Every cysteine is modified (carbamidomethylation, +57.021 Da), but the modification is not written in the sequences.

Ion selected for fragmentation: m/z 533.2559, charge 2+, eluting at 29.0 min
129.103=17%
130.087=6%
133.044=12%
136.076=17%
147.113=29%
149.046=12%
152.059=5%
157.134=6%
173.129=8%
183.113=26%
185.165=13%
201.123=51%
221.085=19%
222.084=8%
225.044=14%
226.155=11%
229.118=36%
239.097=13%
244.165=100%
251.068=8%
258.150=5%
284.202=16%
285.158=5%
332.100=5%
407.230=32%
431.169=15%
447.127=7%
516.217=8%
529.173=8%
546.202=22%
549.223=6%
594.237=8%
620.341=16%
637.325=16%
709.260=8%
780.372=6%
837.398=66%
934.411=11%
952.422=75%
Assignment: LDGCNVYPK
Confidence: 99%
Also possible: -
Mods: only the fixed ones
Chemical formula: C46H72N12O15S
Theoretical neutral mass: 1064.4961 Da
Precursor mass error: +1.1 ppm
Explained intensity: 69%
Species: Aspergillus oryzae
Peak labels:
y1 +K 147.113
y2 +P 244.165
y3 +Y 407.230
y5 +NV 620.341
y6 +C 780.372
y7 +G 837.398
y8 +D 952.422
b2 +LD 229.118
y1-H2O 129.103
y1-NH3 130.087
y2-H2O 226.155
y8-H2O 934.411
a2 201.123
internal GCN 332.100
internal GCNV 431.169
internal DGCN 447.127
Imm-C(cam) 133.044
Imm-Y 136.076

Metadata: Organisms in this study: Lathyrus oleraceus and Aspergillus oryzae RIB40. The sample: material: aqueous extract of colonized pea; time: 7 days; medium: whole yellow pea (solid-state fermentation). Digestion was done with trypsin. These spectra were measured on Orbitrap Exploris 480.